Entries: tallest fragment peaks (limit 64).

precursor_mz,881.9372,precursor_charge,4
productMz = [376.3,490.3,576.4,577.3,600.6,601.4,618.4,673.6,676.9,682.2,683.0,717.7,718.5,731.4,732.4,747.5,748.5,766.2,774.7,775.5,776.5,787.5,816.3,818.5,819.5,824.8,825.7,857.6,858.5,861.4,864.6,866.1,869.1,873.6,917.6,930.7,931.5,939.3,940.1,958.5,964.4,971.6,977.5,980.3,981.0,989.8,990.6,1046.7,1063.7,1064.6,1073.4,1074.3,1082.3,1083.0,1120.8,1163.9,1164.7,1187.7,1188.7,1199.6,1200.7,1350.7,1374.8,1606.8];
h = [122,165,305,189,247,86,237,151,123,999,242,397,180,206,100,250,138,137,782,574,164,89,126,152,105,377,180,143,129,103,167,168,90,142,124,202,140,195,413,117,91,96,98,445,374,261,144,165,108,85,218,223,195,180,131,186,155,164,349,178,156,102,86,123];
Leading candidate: [TMT6plex]-DLDSASGPQVSNFTQTVDAPNSM[Oxidation]GLEQNK[TMT6plex]
Estimated confidence: 99%
Lower-ranked matches: none
Elemental formula: C142[13C]8H240N38[15N]2O55S
Calculated monoisotopic mass: 3523.7143 Da
Intensity explained: 49%
Cleavages seen: 13 of 28
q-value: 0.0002
Protein's organism: Homo sapiens
Residues whose order the peaks leave open: D1-A5, G7-V10, S11-F13, Q15-D18, P20-N21, S22-M23, G24-L25
Interpreted peaks:
* 376.3 = y1
* 490.3 = y2
* 576.4 = y8^2+
* 618.4 = y3
* 682.2 = y10^2+
* 717.7 = y11^2+
* 731.4 = b5
* 732.4 = b5 isotope
* 747.5 = y4
* 748.5 = y4 isotope
* 774.7 = b13^2+ or y12^2+
* 818.5 = b6
* 824.8 = b14^2+
* 866.1 = y14-18^2+
* 917.6 = y6
* 939.3 = y15^2+ or b16^2+
* 980.3 = b17-18^2+
* 989.8 = y16^2+
* 1046.7 = b18^2+
* 1082.3 = b19^2+
* 1163.9 = y19^2+
* 1187.7 = b21^2+
* 1199.6 = b10
* 1200.7 = b10 isotope

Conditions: The specimen is from Homo sapiens. The sample was digested using trypsin. Tandem mass spectra were obtained on Orbitrap Fusion Lumos by means of CID fragmentation. The fragment scans are low resolution (about ±0.5 m/z).